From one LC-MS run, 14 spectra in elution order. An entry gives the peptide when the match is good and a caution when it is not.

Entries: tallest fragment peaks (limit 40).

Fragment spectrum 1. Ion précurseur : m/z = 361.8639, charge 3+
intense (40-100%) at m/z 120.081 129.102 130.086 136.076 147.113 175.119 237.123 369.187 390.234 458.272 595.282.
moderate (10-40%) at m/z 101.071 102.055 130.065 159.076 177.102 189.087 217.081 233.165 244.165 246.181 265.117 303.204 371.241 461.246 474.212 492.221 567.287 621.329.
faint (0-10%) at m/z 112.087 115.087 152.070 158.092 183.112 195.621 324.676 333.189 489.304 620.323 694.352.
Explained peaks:
- 147.113: y1
- 246.181: y2
- 303.204: y3
- 390.234: y4
- 195.621: y4²⁺
- 489.304: y5
- 369.187: b3
- 595.282: b5
- 694.352: b6
- 129.102: y1-H2O
- 130.086: y1-NH3
- 102.055: a1
- 567.287: a5
- 112.087: imm R-NH3
Likeliest peptide: ET[Dehydrated]RPEVSGVK
Reliability: 60%
Runners-up: E[Dehydrated]TRPEVSGVK (prob. 15%); ETRPE[Dehydrated]VSGVK (prob. 10%)
The site of the modification is ambiguous.
Measured neutral mass: 1082.570 Da

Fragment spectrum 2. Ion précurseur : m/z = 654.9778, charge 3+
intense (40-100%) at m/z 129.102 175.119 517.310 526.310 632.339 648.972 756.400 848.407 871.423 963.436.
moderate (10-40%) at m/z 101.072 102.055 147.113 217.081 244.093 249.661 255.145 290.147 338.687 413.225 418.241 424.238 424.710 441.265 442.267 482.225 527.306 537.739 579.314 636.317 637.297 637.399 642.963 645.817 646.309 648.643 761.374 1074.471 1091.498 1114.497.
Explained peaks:
- 175.119: y1
- 290.147: y2
- 418.241: y3
- 517.310: y4
- 632.339: y5
- 761.374: y6
- 848.407: y7
- 424.710: y7²⁺
- 963.436: y8
- 482.225: y8²⁺
- 1091.498: y9
- 413.225: b3
- 526.310: b4
- 756.400: b6
- 871.423: b7
- 1074.471: y9-NH3
- 537.739: y9-NH3²⁺
- 255.145: b4-NH3²⁺
- 648.643: precursor-H2O³⁺
- 648.972: precursor-NH3³⁺
- 217.081: int. TD
- 244.093: int. DQ
- 101.072: imm Q
- 102.055: imm E
Likeliest peptide: RQQIETDQDSEDVKDR as its M+1 isotope
Reliability: 99%
Runners-up: none
Measured neutral mass: 1961.912 Da (M+1 peak)

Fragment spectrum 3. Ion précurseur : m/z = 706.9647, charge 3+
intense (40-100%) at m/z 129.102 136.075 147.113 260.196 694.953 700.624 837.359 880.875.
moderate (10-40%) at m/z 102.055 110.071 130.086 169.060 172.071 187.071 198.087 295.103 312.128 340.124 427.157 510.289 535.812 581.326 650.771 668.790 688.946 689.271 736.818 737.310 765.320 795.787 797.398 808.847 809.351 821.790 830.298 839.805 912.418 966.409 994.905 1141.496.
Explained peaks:
- 147.113: y1
- 260.196: y2
- 510.289: y4
- 581.326: y5
- 797.398: y7
- 912.418: y8
- 1141.496: y11
- 736.818: y14²⁺
- 765.320: y15²⁺
- 808.847: y16²⁺
- 837.359: y17²⁺
- 880.875: y18²⁺
- 966.409: y20²⁺
- 994.905: y21²⁺
- 187.071: b2
- 129.102: y1-H2O
- 130.086: y1-NH3
- 169.060: b2-H2O
- 340.124: b4-H2O
- 427.157: b5-H2O
- 795.787: b18-H2O²⁺
- 839.805: b19-NH3²⁺
- 102.055: a1
- 700.624: precursor-H2O³⁺
- 172.071: int. GN
- 110.071: imm H
- 136.075: imm Y
- 809.351: y16²⁺+i
Likeliest peptide: EGGNSGSGHGHGGDDSEASYLK as its M+1 isotope
Reliability: 99%
Runners-up: none
Measured neutral mass: 2117.872 Da (M+1 peak)

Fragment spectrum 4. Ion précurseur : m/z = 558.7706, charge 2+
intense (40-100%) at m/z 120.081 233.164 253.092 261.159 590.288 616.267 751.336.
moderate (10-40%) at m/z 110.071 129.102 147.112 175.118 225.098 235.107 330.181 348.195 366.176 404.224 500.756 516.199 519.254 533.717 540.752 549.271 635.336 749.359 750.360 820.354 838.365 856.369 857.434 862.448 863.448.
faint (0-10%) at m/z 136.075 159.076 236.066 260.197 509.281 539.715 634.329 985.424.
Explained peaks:
- 175.118: y1
- 634.329: y5
- 749.359: y6
- 862.448: y7
- 253.092: b2
- 366.176: b3
- 225.098: a2
- 110.071: imm H
- 635.336: y5+i
- 750.360: y6+i
- 863.448: y7+i
Likeliest peptide: DHLDMTVQR as its M+2 isotope
Reliability: 98%
Runners-up: none
Measured neutral mass: 1115.527 Da (M+2 peak)

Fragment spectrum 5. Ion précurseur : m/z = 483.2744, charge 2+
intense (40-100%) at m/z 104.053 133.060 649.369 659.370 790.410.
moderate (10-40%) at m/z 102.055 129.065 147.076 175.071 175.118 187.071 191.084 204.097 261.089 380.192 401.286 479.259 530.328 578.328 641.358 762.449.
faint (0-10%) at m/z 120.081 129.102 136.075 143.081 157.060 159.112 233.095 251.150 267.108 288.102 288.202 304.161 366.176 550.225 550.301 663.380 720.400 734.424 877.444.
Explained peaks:
- 133.060: y1
- 204.097: y2
- 251.150: b2
- 380.192: b3
- 479.259: b4
- 578.328: b5
- 649.369: b6
- 762.449: b7
- 187.071: y2-NH3
- 366.176: int. HEV
- 102.055: imm E
Likeliest peptide: LHEVVALAN
Reliability: 99%
Runners-up: none
Error: +0.1 ppm
Measured neutral mass: 964.534 Da
Termini: one end was not made by the enzyme

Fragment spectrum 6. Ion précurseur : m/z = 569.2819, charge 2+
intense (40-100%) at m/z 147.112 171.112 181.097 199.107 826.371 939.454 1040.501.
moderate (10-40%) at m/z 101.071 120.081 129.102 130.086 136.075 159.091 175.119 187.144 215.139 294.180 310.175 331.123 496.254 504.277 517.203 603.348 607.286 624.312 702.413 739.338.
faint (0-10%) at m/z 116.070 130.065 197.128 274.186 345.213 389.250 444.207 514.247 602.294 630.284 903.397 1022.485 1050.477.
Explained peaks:
- 147.112: y1
- 310.175: y2
- 496.254: y3
- 624.312: y4
- 739.338: y5
- 826.371: y6
- 939.454: y7
- 1040.501: y8
- 199.107: b2
- 514.247: b5
- 129.102: y1-H2O
- 130.086: y1-NH3
- 607.286: y4-NH3
- 1022.485: y8-H2O
- 181.097: b2-H2O
- 294.180: b3-H2O
- 171.112: a2
- 187.144: int. TL-CO
- 197.128: int. TL-H2O
- 215.139: int. TL
- 331.123: int. SDQ
- 444.207: int. LSDQ
- 517.203: int. SDQW
- 101.071: imm Q
- 136.075: imm Y
- 159.091: imm W
Likeliest peptide: PTLSDQWYK
Reliability: 99%
Runners-up: none
Error: -0.9 ppm
Measured neutral mass: 1136.549 Da

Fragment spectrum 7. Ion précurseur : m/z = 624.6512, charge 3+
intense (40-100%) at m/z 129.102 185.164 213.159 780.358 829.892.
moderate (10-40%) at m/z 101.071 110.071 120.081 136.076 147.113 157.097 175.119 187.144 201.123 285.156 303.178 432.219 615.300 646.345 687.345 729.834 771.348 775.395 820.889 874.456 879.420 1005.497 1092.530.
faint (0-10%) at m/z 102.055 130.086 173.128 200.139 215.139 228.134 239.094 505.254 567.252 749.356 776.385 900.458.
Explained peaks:
- 175.119: y1
- 303.178: y2
- 432.219: y3
- 646.345: y5
- 775.395: y6
- 874.456: y7
- 1005.497: y8
- 1092.530: y9
- 615.300: y10²⁺
- 729.834: y13²⁺
- 780.358: y14²⁺
- 829.892: y15²⁺
- 879.420: y16²⁺
- 213.159: b2
- 771.348: y14-H2O²⁺
- 820.889: y15-H2O²⁺
- 185.164: a2
- 173.128: int. VT-CO
- 187.144: int. TI-CO
- 201.123: int. VT
- 215.139: int. TI
- 101.071: imm Q
- 102.055: imm E
- 110.071: imm H
Likeliest peptide: LVVTGGDHSMVETIEQR as its M+1 isotope
Reliability: 99%
Runners-up: none
Measured neutral mass: 1870.932 Da (M+1 peak)

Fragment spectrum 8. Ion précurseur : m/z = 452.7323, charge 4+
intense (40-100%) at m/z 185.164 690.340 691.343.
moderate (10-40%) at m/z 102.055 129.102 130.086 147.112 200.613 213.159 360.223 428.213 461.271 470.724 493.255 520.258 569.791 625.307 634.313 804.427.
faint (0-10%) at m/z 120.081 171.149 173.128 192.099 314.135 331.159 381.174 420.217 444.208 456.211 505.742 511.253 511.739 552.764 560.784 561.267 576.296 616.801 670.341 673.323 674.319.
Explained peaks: none
Likeliest peptide: unassigned
Measured neutral mass: 1806.900 Da

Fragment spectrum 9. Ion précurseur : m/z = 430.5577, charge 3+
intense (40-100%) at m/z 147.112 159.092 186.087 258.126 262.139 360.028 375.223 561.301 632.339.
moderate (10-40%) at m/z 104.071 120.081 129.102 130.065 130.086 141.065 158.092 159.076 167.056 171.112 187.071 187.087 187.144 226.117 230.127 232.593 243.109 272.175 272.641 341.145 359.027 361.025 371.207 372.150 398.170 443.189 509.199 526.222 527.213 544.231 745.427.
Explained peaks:
- 147.112: y1
- 262.139: y2
- 375.223: y3
- 561.301: y4
- 632.339: y5
- 745.427: y6
- 186.087: b2
- 243.109: b3
- 372.150: b4
- 443.189: b5
- 544.231: b6
- 129.102: y1-H2O
- 130.086: y1-NH3
- 272.641: y4-NH3²⁺
- 526.222: b6-H2O
- 527.213: b6-NH3
- 158.092: a2
- 159.076: int. GE-CO
- 187.071: int. GE
- 371.207: int. IAW
- 159.092: imm W
Likeliest peptide: NAGEATIAWLDK as its M+1 isotope
Reliability: 99%
Runners-up: none
Measured neutral mass: 1288.651 Da (M+1 peak)

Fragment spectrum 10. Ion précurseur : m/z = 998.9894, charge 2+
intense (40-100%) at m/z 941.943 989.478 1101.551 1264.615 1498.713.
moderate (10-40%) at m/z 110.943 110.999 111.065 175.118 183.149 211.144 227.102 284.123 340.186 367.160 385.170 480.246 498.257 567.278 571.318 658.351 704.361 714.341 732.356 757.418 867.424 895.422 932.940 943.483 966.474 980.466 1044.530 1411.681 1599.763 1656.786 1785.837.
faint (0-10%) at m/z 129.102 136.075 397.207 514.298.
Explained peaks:
- 175.118: y1
- 514.298: y4
- 571.318: y5
- 658.351: y6
- 757.418: y7
- 943.483: y9
- 1044.530: y10
- 1101.551: y11
- 1264.615: y12
- 1411.681: y13
- 1498.713: y14
- 1599.763: y15
- 1656.786: y16
- 1785.837: y17
- 941.943: y18²⁺
- 211.144: b2
- 340.186: b3
- 397.207: b4
- 498.257: b5
- 732.356: b7
- 895.422: b8
- 932.940: y18-H2O²⁺
- 480.246: b5-H2O
- 567.278: b6-H2O
- 714.341: b7-H2O
- 183.149: a2
- 704.361: a7
- 867.424: a8
- 989.478: precursor-H2O²⁺
- 227.102: int. PE
- 284.123: int. PEG
- 385.170: int. PEGT
- 136.075: imm Y
Likeliest peptide: LPEGTSFYGTGEVSGPLER as its M+1 isotope
Reliability: 99%
Runners-up: none
Measured neutral mass: 1995.964 Da (M+1 peak)

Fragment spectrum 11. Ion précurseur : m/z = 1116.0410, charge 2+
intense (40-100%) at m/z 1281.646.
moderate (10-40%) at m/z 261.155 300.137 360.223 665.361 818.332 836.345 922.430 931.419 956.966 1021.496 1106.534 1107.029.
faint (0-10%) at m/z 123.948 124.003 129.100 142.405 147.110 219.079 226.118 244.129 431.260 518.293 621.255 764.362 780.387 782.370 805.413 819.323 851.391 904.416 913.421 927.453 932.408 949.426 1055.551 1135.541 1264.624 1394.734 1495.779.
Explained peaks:
- 147.110: y1
- 261.155: y2
- 360.223: y3
- 431.260: y4
- 518.293: y5
- 665.361: y6
- 780.387: y7
- 927.453: y8
- 1055.551: y9
- 1281.646: y11
- 1394.734: y12
- 1495.779: y13
- 805.413: y14²⁺
- 956.966: y17²⁺
- 219.079: b2
- 621.255: b6
- 836.345: b8
- 949.426: b9
- 129.100: y1-H2O
- 244.129: y2-NH3
- 1264.624: y11-NH3
- 300.137: b3-H2O
- 818.332: b8-H2O
- 819.323: b8-NH3
- 931.419: b9-H2O
- 932.408: b9-NH3
- 1106.534: precursor-H2O²⁺
- 1107.029: precursor-NH3²⁺
- 764.362: int. PEKFDF
Likeliest peptide: MSVSTDNTIPEKFDFSAVNK as its M+1 isotope
Reliability: 99%
Runners-up: none
Measured neutral mass: 2230.067 Da (M+1 peak)

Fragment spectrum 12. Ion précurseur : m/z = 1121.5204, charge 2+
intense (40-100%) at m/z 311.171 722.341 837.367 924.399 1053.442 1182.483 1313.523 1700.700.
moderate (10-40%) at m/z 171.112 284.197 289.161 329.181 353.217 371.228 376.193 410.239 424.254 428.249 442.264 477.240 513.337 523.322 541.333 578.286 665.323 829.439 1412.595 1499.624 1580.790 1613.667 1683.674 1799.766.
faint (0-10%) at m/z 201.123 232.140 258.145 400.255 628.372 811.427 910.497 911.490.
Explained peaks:
- 232.140: y2
- 289.161: y3
- 376.193: y4
- 477.240: y5
- 578.286: y6
- 665.323: y7
- 722.341: y8
- 837.367: y9
- 924.399: y10
- 1053.442: y11
- 1182.483: y12
- 1313.523: y13
- 1412.595: y14
- 1499.624: y15
- 1613.667: y16
- 1700.700: y17
- 1799.766: y18
- 171.112: b2
- 284.197: b3
- 371.228: b4
- 442.264: b5
- 541.333: b6
- 829.439: b9
- 1683.674: y17-NH3
- 353.217: b4-H2O
- 424.254: b5-H2O
- 523.322: b6-H2O
- 811.427: b9-H2O
- 910.497: b10-H2O
- 513.337: a6
- 201.123: int. IS
- 258.145: int. SAV
Likeliest peptide: GLISAVSNSVMEESN[Deamidated]GSTTSGGR as its M+1 isotope
Reliability: 90%
Runners-up: none
Measured neutral mass: 2241.026 Da (M+1 peak)

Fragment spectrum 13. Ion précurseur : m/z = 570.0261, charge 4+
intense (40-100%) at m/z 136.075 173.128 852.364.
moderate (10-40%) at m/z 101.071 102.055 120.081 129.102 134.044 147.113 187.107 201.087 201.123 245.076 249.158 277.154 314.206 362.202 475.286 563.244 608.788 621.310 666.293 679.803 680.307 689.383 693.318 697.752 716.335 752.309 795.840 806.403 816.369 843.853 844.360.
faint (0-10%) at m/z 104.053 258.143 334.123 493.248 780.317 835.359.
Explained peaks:
- 147.113: y1
- 362.202: y3
- 475.286: y4
- 689.383: y6
- 666.293: y11²⁺
- 795.840: y14²⁺
- 844.360: y15²⁺
- 201.123: b2
- 314.206: b3
- 129.102: y1-H2O
- 258.143: y2-NH3
- 835.359: y15-H2O²⁺
- 173.128: a2
- 249.158: int. LY-CO
- 277.154: int. LY
- 101.071: imm Q
- 104.053: imm M
- 136.075: imm Y
Likeliest peptide: SLLYIPGMAPYNTEDVLSQK with a calcium ion in place of two protons (+37.947 Da) (unlocalised)
Reliability: 40%
Runners-up: none
Measured neutral mass: 2276.075 Da

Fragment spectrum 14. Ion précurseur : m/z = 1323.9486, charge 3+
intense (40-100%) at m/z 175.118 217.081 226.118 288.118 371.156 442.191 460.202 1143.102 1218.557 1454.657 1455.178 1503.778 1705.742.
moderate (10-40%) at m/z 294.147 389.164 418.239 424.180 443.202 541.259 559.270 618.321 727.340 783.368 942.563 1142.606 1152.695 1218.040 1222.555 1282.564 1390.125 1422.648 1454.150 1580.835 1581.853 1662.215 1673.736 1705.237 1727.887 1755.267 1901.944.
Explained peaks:
- 294.147: y2
- 1218.557: y21²⁺
- 1390.125: y24²⁺
- 1454.657: y25²⁺
- 1705.742: y30²⁺
- 217.081: b2
- 288.118: b3
- 389.164: b4
- 460.202: b5
- 559.270: b6
- 1422.648: y25-CH4SO²⁺
- 371.156: b4-H2O
- 442.191: b5-H2O
- 541.259: b6-H2O
Likeliest peptide: SEATAVSSDNVETLEGVDWDN[Deamidated]FGFGLRPTDAMYVM[Oxidation]K as its M+1 isotope
Reliability: 75%
Runners-up: SEATAVSSDNVETLEGVDWDNFGFGLRPTDAMYVM[Oxidation]K as its M+2 isotope (prob. 5%)
The extra dalton could be deamidation or an isotope peak.
Measured neutral mass: 3968.824 Da (M+1 peak)

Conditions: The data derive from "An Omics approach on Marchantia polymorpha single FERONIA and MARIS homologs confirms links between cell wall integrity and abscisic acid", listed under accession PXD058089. In terms of species, the sample is from Marchantia polymorpha. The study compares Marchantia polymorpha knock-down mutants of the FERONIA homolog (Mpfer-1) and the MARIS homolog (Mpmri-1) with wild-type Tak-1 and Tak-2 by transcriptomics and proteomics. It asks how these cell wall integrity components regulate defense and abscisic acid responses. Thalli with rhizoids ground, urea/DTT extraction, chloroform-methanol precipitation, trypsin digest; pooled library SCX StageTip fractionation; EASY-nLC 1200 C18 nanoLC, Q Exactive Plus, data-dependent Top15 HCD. Sample details: run type: fraction series; material: thallus with rhizoids; pooled conditions: Tak-1, Tak-2, Mpfer-1, Mpmri-1; extract: strong cation exchange fractionation; fraction: SCX fraction 7. Digestion enzyme: trypsin. MS/MS on Q Exactive Plus, fragmentation by HCD.